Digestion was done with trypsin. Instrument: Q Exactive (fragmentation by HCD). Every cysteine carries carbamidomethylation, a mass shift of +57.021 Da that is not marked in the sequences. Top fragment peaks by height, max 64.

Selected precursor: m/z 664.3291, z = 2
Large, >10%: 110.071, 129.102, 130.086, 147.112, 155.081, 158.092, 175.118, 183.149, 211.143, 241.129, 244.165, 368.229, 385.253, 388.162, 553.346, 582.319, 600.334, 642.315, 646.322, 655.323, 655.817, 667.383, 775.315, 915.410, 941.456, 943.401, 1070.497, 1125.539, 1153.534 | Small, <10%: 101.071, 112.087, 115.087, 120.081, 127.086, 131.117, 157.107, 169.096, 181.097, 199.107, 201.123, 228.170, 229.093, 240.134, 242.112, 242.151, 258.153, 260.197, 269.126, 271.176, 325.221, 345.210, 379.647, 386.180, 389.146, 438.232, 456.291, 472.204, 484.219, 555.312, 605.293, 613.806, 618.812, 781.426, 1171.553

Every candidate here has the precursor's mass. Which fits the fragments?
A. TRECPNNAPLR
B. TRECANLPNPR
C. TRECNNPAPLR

TRECNNPAPLR, choice C. How many b and y ions does each candidate match? 11 for A, 7 for B and 15 for C.

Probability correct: 0.99
Fragment matches:
mz,ion
112.09,R-NH3 immonium
157.11,y1-H2O
158.09,y1-NH3
169.10,int PA
175.12,y1
183.15,int PL-CO
211.14,int PL
229.09,int NN
241.13,b2-NH3
258.15,b2
271.18,y2-NH3
368.23,y3-NH3
379.65,b6-NH3++
385.25,y3
388.16,b6++
456.29,y4
472.20,b8++
553.35,y5
605.29,y10-NH3++
613.81,y10++
655.32,parent-H2O++
655.82,parent-NH3++
667.38,y6
775.32,b6
781.43,y7
915.41,a8
941.46,y8
943.40,b8
1070.50,y9
1125.54,a10
1153.53,b10